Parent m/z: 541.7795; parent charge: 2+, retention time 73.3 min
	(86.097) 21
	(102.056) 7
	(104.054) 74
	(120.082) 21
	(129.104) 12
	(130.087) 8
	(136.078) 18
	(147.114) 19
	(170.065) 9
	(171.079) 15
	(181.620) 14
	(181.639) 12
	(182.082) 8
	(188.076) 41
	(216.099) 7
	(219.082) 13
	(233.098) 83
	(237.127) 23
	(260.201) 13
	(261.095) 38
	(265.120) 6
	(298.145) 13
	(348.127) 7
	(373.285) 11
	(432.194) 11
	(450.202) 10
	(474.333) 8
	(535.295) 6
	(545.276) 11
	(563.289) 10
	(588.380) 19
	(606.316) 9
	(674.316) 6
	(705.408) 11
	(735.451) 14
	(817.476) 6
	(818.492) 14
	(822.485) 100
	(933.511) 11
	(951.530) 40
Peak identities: 147.114 -> y(1); 260.201 -> y(2); 373.285 -> y(3); 474.333 -> y(4); 588.380 -> y(5); 735.451 -> y(6); 822.485 -> y(7); 951.530 -> y(8); 261.095 -> b(2); 348.127 -> b(3); 129.104 -> y(1)-H2O; 130.087 -> y(1)-NH3; 933.511 -> y(8)-H2O; 233.098 -> a(2); 450.202 -> int(SFNT); 86.097 -> L/I immonium; 102.056 -> E immonium; 104.054 -> M immonium; 120.082 -> F immonium
Plausible peptides:
  MESFNTLLK, probability 99%
Mass error: -3.1 ppm
Matched intensity: 66%
Bonds covered: 8 of 8
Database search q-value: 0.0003
Protein match: MATH domain-containing protein (At3g20370, A0A384KW99)
Organism: Arabidopsis thaliana
Observed mass: 1081.544 Da

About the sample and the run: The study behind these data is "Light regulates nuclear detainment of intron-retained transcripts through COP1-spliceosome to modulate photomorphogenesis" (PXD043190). The sample analysed here came from Arabidopsis thaliana. Experimental condition: genotype: DCS2 overexpression (YFP tag); treatment: immunoprecipitation bait DCS2 (YFP tag). The peptides come from proteins digested with trypsin. MS2 spectra: HCD, acquired on Orbitrap Fusion.